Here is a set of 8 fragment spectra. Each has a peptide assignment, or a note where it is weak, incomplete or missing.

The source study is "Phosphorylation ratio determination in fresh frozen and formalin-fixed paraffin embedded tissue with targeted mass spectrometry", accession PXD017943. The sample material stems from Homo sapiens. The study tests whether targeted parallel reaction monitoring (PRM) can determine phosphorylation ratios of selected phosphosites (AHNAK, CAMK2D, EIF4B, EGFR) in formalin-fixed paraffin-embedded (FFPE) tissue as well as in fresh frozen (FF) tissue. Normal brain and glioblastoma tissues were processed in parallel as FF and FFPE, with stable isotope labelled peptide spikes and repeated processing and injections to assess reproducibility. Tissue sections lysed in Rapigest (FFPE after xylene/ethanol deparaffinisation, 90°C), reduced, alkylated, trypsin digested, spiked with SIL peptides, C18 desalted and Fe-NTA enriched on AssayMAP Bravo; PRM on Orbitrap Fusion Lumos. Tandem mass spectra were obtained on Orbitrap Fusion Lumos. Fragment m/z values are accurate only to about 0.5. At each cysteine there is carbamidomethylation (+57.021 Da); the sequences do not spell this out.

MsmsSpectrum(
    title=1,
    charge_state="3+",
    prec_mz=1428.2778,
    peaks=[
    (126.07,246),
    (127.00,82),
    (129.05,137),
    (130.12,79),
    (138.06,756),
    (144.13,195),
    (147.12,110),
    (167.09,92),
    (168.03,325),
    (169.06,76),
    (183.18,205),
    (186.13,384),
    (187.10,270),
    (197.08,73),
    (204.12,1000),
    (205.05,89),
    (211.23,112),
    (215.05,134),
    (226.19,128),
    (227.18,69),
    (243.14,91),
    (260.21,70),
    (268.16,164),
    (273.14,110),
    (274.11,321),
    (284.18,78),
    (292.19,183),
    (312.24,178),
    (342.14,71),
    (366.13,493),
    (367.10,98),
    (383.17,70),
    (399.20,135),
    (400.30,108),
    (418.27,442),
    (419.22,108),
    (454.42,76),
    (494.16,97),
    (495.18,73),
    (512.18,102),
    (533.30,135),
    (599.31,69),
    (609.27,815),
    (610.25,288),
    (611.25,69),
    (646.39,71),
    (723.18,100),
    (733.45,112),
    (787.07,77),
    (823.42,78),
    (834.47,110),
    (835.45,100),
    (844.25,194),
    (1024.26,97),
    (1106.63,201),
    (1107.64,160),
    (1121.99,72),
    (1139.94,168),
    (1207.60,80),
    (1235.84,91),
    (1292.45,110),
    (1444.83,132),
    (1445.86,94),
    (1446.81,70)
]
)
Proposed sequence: none found

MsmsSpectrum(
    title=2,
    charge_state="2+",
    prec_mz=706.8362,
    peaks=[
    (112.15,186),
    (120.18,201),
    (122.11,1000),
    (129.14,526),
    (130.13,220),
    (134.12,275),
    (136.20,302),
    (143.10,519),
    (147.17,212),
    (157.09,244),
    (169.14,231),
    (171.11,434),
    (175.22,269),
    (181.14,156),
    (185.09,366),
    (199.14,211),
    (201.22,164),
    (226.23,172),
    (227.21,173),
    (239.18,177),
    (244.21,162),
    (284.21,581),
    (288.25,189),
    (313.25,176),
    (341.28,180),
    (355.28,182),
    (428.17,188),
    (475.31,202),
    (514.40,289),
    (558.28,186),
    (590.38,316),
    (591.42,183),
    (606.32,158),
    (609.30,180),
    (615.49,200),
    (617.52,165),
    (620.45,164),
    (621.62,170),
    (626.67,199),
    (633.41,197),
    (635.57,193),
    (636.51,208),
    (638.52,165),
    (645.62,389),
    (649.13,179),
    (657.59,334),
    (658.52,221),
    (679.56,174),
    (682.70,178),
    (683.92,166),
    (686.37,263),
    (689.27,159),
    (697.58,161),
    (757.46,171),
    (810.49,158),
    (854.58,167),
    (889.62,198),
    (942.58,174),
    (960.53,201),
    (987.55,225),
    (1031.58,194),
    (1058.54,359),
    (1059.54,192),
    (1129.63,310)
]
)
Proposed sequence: GILAADEST[+79.9663]GSIAK
Confidence: 0.90
Explained peaks:
| m/z | ion |
|---|---|
| 129.14 | y1-H2O+ |
| 143.10 | a2+ |
| 147.17 | y1+ |
| 171.11 | b2+ |
| 201.22 | y2-NH3+ |
| 284.21 | b3+ |
| 313.25 | y3-H2O+ |
| 355.28 | b4+ |
| 475.31 | y5+ |
| 558.28 | y6-H3PO4+ |
| 645.62 | y7-H3PO4+ |
| 657.59 | precursor-H3PO4++ |
| 757.46 | b8+ |
| 960.53 | y10-H3PO4+ |
| 987.55 | y9+ |
| 1031.58 | y11-H3PO4+ |
| 1058.54 | y10+ |
| 1059.54 | y10+ iso1 |
| 1129.63 | y11+ |

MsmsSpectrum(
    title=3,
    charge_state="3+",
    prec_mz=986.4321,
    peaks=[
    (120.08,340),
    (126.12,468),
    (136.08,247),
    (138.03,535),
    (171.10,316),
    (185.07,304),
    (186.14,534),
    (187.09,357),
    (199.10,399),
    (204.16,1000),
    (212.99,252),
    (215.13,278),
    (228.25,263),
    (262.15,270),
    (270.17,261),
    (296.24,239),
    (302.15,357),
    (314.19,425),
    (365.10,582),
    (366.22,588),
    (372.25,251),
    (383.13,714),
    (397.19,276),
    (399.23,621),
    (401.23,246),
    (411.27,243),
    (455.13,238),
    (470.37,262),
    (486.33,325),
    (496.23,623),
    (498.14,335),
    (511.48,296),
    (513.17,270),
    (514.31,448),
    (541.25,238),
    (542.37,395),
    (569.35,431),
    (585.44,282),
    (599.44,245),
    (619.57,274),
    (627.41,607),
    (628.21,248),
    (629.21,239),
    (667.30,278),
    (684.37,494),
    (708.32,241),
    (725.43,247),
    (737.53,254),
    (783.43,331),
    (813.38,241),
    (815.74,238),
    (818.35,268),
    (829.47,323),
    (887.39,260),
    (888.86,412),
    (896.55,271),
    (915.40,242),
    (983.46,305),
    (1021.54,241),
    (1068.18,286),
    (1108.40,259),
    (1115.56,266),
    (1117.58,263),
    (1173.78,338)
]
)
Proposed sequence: DPTSLLGVLQAEADS[+79.9663]TS[+79.9663]EGLEDAVHSR
Confidence: 0.40
Close rivals: DPTSLLGVLQAEADST[+79.9663]S[+79.9663]EGLEDAVHSR 0.30; DPTSLLGVLQAEADS[+79.9663]T[+79.9663]SEGLEDAVHSR 0.25
The site of the modification is ambiguous.
Explained peaks for the leading candidate:
| m/z | ion |
|---|---|
| 185.07 | a2+ |
| 212.99 | b2+ |
| 262.15 | y2+ |
| 296.24 | b3-H2O+ |
| 314.19 | b3+ |
| 383.13 | b4-H2O+ |
| 399.23 | y3+ |
| 401.23 | b4+ |
| 496.23 | b5-H2O+ |
| 514.31 | b5+ |
| 569.35 | y5+ |
| 627.41 | b6+ |
| 628.21 | b6+ iso1 |
| 667.30 | y6-NH3+ |
| 684.37 | y6+ or b7+ |
| 725.43 | y13-H3PO4++ |
| 783.43 | b8+ |
| 813.38 | y7+ |
| 815.74 | y22+++ |
| 818.35 | y15-H3PO4++ |
| 896.55 | b9+ |
| 983.46 | y9+ |
| 1173.78 | y22-H3PO4++ |

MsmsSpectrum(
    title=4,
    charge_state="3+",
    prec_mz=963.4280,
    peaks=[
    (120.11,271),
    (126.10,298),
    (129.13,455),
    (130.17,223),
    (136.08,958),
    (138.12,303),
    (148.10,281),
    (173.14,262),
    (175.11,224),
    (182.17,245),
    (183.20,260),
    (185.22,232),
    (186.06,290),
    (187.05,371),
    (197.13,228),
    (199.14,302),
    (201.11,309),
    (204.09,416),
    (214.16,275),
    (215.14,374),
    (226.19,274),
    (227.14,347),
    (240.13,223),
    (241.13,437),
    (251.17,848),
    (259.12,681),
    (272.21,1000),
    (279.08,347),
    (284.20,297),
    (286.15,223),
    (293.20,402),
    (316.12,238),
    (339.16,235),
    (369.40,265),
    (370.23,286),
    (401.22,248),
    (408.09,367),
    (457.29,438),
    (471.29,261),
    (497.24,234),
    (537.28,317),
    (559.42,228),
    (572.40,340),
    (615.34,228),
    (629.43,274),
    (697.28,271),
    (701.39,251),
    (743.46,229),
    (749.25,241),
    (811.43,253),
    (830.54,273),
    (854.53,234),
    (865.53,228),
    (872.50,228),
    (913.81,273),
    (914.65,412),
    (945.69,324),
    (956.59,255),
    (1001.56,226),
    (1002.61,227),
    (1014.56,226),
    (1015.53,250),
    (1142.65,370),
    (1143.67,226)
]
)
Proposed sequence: LTLSGSDSVILGDTTTSGAS[+79.9663]DEEDGQPR
Confidence: 0.85
Close rivals: LTLSGSDSVILGDTTTS[+79.9663]GASDEEDGQPR 0.05
The site of the modification is ambiguous.
Explained peaks for the leading candidate:
| m/z | ion |
|---|---|
| 175.11 | y1+ |
| 187.05 | a2+ |
| 197.13 | b2-H2O+ |
| 215.14 | b2+ |
| 272.21 | y2+ |
| 457.29 | y4+ |
| 559.42 | b6+ |
| 572.40 | y5+ |
| 615.34 | y12-H3PO4++ |
| 701.39 | y6+ |
| 743.46 | b8-H2O+ |
| 830.54 | y7+ |

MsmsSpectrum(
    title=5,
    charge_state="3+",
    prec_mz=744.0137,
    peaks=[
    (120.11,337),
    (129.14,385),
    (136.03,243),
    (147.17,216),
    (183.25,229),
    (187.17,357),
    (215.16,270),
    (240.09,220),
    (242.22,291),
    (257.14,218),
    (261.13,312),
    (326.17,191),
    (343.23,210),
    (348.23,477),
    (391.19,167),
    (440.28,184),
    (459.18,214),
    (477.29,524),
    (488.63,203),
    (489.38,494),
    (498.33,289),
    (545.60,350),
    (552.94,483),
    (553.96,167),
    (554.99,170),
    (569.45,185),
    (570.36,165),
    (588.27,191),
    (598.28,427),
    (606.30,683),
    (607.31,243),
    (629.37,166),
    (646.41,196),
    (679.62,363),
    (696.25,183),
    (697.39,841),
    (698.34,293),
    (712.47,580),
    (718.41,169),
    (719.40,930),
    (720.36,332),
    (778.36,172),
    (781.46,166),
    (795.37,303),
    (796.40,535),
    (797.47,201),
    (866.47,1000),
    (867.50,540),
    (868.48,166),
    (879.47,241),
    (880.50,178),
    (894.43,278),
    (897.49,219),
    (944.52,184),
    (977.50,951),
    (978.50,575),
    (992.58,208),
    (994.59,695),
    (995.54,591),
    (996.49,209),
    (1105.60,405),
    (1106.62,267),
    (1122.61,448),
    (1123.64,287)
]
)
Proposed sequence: T[+79.9663]GSPGSEVVTLQQFLEESNK
Confidence: 0.60
Close rivals: TGS[+79.9663]PGSEVVTLQQFLEESNK 0.30; TGSPGS[+79.9663]EVVTLQQFLEESNK 0.10
The site of the modification is ambiguous.
Explained peaks for the leading candidate:
| m/z | ion |
|---|---|
| 120.11 | immonium F |
| 129.14 | y1-H2O+ |
| 147.17 | y1+ |
| 261.13 | y2+ |
| 326.17 | b3+ |
| 348.23 | y3+ |
| 459.18 | y4-H2O+ |
| 477.29 | y4+ |
| 489.38 | b10-H2O++ |
| 554.99 | b11++ |
| 588.27 | y5-H2O+ |
| 598.28 | b7-H3PO4+ |
| 606.30 | y5+ |
| 607.31 | y5+ iso1 |
| 696.25 | b7+ |
| 697.39 | b8-H3PO4+ |
| 698.34 | b8-H3PO4+ iso1 |
| 718.41 | y12++ |
| 719.40 | y6+ |
| 720.36 | y6+ iso1 |
| 795.37 | b8+ |
| 796.40 | b9-H3PO4+ |
| 797.47 | b9-H3PO4+ iso1 |
| 866.47 | y7+ |
| 867.50 | y7+ iso1 |
| 894.43 | b9+ |
| 897.49 | b10-H3PO4+ |
| 994.59 | y8+ |
| 1122.61 | y9+ |
| 1123.64 | y9+ iso1 |

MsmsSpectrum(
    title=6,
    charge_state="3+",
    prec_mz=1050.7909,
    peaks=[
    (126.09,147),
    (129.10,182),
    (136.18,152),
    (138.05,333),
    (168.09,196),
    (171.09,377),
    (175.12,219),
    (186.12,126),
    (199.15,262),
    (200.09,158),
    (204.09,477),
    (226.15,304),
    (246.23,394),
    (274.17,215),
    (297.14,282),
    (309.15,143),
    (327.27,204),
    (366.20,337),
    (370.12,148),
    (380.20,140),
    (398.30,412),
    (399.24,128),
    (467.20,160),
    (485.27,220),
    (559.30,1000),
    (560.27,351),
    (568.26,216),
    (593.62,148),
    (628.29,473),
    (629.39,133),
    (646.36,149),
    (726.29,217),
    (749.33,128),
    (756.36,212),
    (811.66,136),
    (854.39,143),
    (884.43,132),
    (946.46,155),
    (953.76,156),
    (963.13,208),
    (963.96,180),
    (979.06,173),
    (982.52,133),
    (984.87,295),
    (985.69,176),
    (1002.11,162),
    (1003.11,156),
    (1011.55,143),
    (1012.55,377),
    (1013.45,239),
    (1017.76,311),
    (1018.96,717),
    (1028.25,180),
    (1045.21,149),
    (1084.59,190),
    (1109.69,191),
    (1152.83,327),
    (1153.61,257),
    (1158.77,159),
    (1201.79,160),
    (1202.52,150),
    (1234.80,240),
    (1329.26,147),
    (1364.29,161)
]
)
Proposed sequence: TPQASTYSYETSDLCYTAEKKS[+79.9663]PSEAR
Confidence: 0.98
Explained peaks:
| m/z | ion |
|---|---|
| 136.18 | immonium Y |
| 171.09 | a2+ |
| 175.12 | y1+ |
| 199.15 | b2+ |
| 246.23 | y2+ |
| 309.15 | b3-H2O+ |
| 327.27 | b3+ |
| 380.20 | b4-H2O+ |
| 398.30 | b4+ |
| 399.24 | b4+ iso1 |
| 467.20 | b5-H2O+ |
| 485.27 | b5+ |
| 559.30 | y5+ |
| 560.27 | y5+ iso1 |
| 568.26 | b6-H2O+ |
| 628.29 | y6-H3PO4+ |
| 629.39 | y6-H3PO4+ iso1 |
| 726.29 | y6+ |
| 749.33 | b7+ |
| 756.36 | y7-H3PO4+ |
| 811.66 | y14-H3PO4++ |
| 854.39 | y7+ |
| 884.43 | y8-H3PO4+ |
| 982.52 | y8+ |
| 1045.21 | precursor-H2O+++ |
| 1084.59 | y10-H3PO4+ |
| 1152.83 | y20-H3PO4++ |
| 1201.79 | y20++ |

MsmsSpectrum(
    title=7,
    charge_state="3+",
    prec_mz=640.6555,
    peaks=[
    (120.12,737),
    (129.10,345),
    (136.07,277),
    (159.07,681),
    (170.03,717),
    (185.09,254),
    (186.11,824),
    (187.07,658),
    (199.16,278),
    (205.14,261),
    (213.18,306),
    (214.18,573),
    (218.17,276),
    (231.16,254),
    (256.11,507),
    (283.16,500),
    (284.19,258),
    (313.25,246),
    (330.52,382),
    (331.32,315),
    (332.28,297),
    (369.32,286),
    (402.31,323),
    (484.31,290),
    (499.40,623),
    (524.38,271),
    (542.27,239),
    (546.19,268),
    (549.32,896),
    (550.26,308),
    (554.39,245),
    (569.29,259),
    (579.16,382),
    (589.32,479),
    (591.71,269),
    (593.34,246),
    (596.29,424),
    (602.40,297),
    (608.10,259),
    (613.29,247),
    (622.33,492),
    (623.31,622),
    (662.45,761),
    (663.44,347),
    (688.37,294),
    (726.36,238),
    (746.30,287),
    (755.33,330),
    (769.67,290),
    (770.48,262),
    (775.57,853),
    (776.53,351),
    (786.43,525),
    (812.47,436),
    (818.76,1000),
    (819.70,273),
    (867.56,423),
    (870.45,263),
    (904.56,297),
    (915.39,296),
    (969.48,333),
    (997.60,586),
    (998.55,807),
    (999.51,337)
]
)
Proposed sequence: ARES[+79.9663]YVETELIFALAK
Confidence: 0.85
Close rivals: GRES[+79.9663]YIETELIFALAK 0.15
More than one peptide fits the precursor and some of the fragments.
Explained peaks for the leading candidate:
| m/z | ion |
|---|---|
| 120.12 | immonium F |
| 129.10 | y1-H2O+ |
| 136.07 | immonium Y |
| 218.17 | y2+ |
| 313.25 | y3-H2O+ |
| 402.31 | y4+ |
| 524.38 | b9-H3PO4++ or b4+ |
| 549.32 | y5+ |
| 550.26 | y5+ iso1 |
| 589.32 | b5-H3PO4+ |
| 608.10 | precursor-H3PO4+++ |
| 662.45 | y6+ |
| 663.44 | y6+ iso1 |
| 688.37 | b6-H3PO4+ |
| 746.30 | b13-H3PO4++ |
| 775.57 | y7+ |
| 776.53 | y7+ iso1 |
| 786.43 | b6+ |
| 904.56 | y8+ |
| 915.39 | b7+ |

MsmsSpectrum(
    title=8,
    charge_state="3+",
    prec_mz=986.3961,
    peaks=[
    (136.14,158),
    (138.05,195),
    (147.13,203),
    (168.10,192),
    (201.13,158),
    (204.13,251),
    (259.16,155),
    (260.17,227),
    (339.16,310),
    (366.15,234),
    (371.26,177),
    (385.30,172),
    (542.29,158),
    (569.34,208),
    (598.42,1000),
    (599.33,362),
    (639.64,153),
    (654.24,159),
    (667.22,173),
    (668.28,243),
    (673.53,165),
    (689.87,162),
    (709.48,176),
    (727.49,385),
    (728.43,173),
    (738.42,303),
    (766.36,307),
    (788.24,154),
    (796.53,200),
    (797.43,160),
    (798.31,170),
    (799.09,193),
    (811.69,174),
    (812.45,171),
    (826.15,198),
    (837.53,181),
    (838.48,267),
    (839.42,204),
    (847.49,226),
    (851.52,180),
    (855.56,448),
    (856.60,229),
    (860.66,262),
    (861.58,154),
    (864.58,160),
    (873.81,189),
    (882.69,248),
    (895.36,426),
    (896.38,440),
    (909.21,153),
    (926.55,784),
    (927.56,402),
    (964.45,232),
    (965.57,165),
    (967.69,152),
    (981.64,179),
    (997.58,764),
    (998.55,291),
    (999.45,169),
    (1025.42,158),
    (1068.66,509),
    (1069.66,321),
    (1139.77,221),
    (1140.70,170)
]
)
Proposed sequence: DIRS[+79.9663]DVEES[+79.9663]DSS[+79.9663]EEAAAAQEPLQLK
Confidence: 0.35
Close rivals: DIRS[+79.9663]DVEES[+79.9663]DS[+79.9663]SEEAAAAQEPLQLK 0.35; DIRS[+79.9663]DVEESDS[+79.9663]S[+79.9663]EEAAAAQEPLQLK 0.30
The site of the modification is ambiguous.
Explained peaks for the leading candidate:
| m/z | ion |
|---|---|
| 147.13 | y1+ |
| 201.13 | a2+ |
| 260.17 | y2+ |
| 371.26 | y3-NH3+ |
| 385.30 | b3+ |
| 569.34 | b5-H3PO4+ |
| 598.42 | y5+ |
| 599.33 | y5+ iso1 |
| 667.22 | b5+ |
| 668.28 | b6-H3PO4+ |
| 709.48 | y6-H2O+ |
| 727.49 | y6+ |
| 728.43 | y6+ iso1 |
| 766.36 | b6+ |
| 796.53 | b13-H3PO4++ |
| 837.53 | y7-H2O+ |
| 838.48 | y7-NH3+ |
| 855.56 | y7+ |
| 856.60 | y7+ iso1 |
| 895.36 | b7+ |
| 896.38 | b15-H3PO4++ |
| 926.55 | y8+ |
| 927.56 | y8+ iso1 |
| 967.69 | y17++ or b17-H3PO4++ |
| 997.58 | y9+ |
| 998.55 | y9+ iso1 |
| 1068.66 | y10+ |
| 1069.66 | y10+ iso1 |
| 1139.77 | y11+ |
| 1140.70 | y11+ iso1 |